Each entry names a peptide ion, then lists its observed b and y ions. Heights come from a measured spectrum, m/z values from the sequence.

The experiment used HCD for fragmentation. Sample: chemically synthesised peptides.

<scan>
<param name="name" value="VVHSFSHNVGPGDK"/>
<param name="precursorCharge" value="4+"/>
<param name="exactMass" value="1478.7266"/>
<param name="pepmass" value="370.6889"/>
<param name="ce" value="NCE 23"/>
<MZ>147.113 199.144 208.611 262.140 303.484 304.151 319.161 336.203 336.507 355.514 382.184 397.701 412.206 416.214 423.235 427.871 454.722 455.723 460.893 473.235 504.257 529.257 532.767 572.304 572.773 609.804 641.302 657.336 686.347</MZ>
<ab>0.10 0.03 0.22 0.06 0.23 0.02 0.30 0.06 0.08 0.07 0.02 0.14 0.02 0.42 0.01 0.32 0.64 0.13 1.00 0.34 0.16 0.04 0.34 0.06 0.25 0.01 0.03 0.01 0.05</ab>
<label>"y1" "b2" "y4^2" "y2" "b8^3" "y9^3" "y3" "b3" "b9^3" "b10^3" "y11^3" "b7^2" "y8^2" "y4" "b4" "y12^3" "b8^2" "y9^2" "y13^3" "y5" "b9^2" "y10^2" "b10^2" "y6" "y11^2" "b12^2" "y12^2" "b6" "y7"</label>
</scan>

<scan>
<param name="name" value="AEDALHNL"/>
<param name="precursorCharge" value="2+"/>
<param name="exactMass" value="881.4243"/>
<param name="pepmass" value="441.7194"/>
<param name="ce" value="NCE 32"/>
<MZ>201.087 246.145 316.114 383.204 496.288 567.325 682.352 811.394</MZ>
<ab>0.76 0.11 0.23 1.00 0.24 0.24 0.73 0.13</ab>
<label>"b2" "y2" "b3" "y3" "y4" "y5" "y6" "y7"</label>
</scan>

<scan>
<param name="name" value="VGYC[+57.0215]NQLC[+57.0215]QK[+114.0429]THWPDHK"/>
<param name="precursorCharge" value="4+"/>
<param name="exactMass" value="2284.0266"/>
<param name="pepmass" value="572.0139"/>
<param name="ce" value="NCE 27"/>
<MZ>147.113 157.097 200.103 284.172 480.191 496.251 581.791 594.234 645.821 655.965 682.331 710.320 722.293 725.836 729.327 782.378 819.390 835.377 846.407 903.429 983.444</MZ>
<ab>0.19 0.17 0.06 0.42 0.05 0.23 0.08 0.08 0.12 0.27 0.11 0.23 0.23 1.00 0.40 0.41 0.07 0.21 0.14 0.27 0.20</ab>
<label>"y1" "b2" "y3^2" "y2" "b4" "y4" "y8^2" "b5" "y9^2" "y14^3" "y5" "y15^3" "b6" "y10^2" "y16^3" "y11^2" "y6" "b7" "y12^2" "y13^2" "y14^2"</label>
</scan>

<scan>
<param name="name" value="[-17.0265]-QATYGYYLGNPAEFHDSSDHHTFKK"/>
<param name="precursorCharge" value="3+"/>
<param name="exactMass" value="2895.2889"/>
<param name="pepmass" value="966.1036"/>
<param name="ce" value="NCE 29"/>
<MZ>147.113 183.076 275.208 284.124 399.224 422.276 447.187 504.209 523.324 660.383 667.272 669.813 743.347 797.442 807.868 830.336 843.387 891.913 912.469 948.935 977.446 999.501 1033.988 1086.533 1115.519 1197.051 1201.560 1225.562 1338.619 1485.687 1614.729 1782.819</MZ>
<ab>0.03 0.03 0.05 0.12 0.02 0.10 0.35 1.00 0.12 0.12 0.34 0.05 0.10 0.25 0.05 0.08 0.04 0.54 0.02 0.15 0.67 0.03 0.42 0.12 0.46 0.14 0.09 0.24 0.12 0.06 0.04 0.05</ab>
<label>"y1" "b2" "y2" "b3" "y6^2" "y3" "b4" "b5" "y4" "y5" "b6" "y11^2" "y12^2" "y6" "y13^2" "b7" "y14^2" "y15^2" "y7" "y16^2" "y17^2" "y8" "y18^2" "y9" "y19^2" "y20^2" "y10" "y21^2" "y11" "y12" "y13" "y15"</label>
</scan>

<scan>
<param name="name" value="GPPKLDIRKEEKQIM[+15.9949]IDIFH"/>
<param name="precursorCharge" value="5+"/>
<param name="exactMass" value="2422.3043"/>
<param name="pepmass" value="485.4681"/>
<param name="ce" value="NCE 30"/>
<MZ>155.081 156.077 252.134 303.145 380.229 416.229 452.733 493.313 507.291 531.256 544.986 567.835 580.810 593.998 605.998 608.340 644.340 645.332 670.035 682.035 696.404 724.733 791.376 904.460</MZ>
<ab>0.35 1.00 0.01 0.35 0.03 0.22 0.03 0.03 0.03 0.36 0.06 0.01 0.01 0.06 0.62 0.45 0.30 0.12 0.06 0.36 0.03 0.19 0.04 0.03</ab>
<label>"b2" "y1" "b3" "y2" "b4" "y3" "y7^2" "b5" "b13^3" "y4" "b14^3" "b10^2" "y9^2" "b15^3" "y14^3" "b6" "y5" "y10^2" "b17^3" "y16^3" "b12^2" "y17^3" "y6" "y7"</label>
</scan>

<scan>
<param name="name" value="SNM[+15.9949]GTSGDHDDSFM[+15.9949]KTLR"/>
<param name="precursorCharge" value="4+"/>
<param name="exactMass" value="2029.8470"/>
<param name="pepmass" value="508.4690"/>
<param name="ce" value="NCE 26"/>
<MZ>175.119 202.082 332.694 349.118 389.251 422.536 449.744 479.886 507.258 508.896 517.346 542.579 561.586 564.771 610.598 633.301 648.612 664.381 690.814 719.325 762.841 813.365 841.876</MZ>
<ab>0.03 0.33 0.05 0.10 0.10 0.06 0.17 0.06 0.08 0.21 0.11 0.21 1.00 0.10 0.89 0.08 0.03 0.03 0.03 0.08 0.16 0.05 0.05</ab>
<label>"y1" "b2" "y5^2" "b3" "y3" "y10^3" "y7^2" "y12^3" "y8^2" "y13^3" "y4" "y14^3" "y15^3" "y9^2" "y16^3" "y10^2" "y17^3" "y5" "y11^2" "y12^2" "y13^2" "y14^2" "y15^2"</label>
</scan>

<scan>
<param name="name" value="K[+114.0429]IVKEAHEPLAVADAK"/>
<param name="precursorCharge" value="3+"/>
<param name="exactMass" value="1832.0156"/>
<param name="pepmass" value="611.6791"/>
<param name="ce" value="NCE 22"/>
<MZ>147.113 218.150 356.229 392.732 404.214 455.298 457.253 460.769 503.282 525.291 525.783 561.301 573.817 574.320 630.359 665.878 687.404 689.870 712.435 715.412 739.404 750.930 783.472 784.456 808.444 843.962 913.499 920.531 1049.574 1050.558</MZ>
<ab>0.04 0.38 0.03 0.20 0.02 0.02 0.02 0.18 0.03 1.00 0.39 0.15 0.02 0.07 0.07 0.06 0.02 0.03 0.07 0.05 0.10 0.02 0.03 0.59 0.76 0.07 0.08 0.04 0.13 0.05</ab>
<label>"y1" "y2" "b2" "y8^2" "y4" "b3" "y9^2" "b7^2" "y5" "b8^2" "y10^2" "y11^2" "b9^2" "y6" "b10^2" "b11^2" "y7" "y13^2" "b5" "b12^2" "y14^2" "b13^2" "b6" "y8" "b14^2" "b15^2" "y9" "b7" "b8" "y10"</label>
</scan>

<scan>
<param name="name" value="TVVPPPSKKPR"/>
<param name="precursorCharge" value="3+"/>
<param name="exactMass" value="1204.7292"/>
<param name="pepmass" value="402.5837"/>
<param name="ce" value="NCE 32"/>
<MZ>175.119 201.123 272.172 300.192 308.200 356.727 397.245 400.267 405.253 453.780 503.314 528.362 615.394 712.446 809.499 906.552</MZ>
<ab>0.04 0.45 0.03 0.02 0.02 0.33 0.01 0.02 1.00 0.88 0.07 0.03 0.06 0.42 0.59 0.02</ab>
<label>"y1" "b2" "y2" "b3" "y5^2" "y6^2" "b4" "y3" "y7^2" "y8^2" "y9^2" "y4" "y5" "y6" "y7" "y8"</label>
</scan>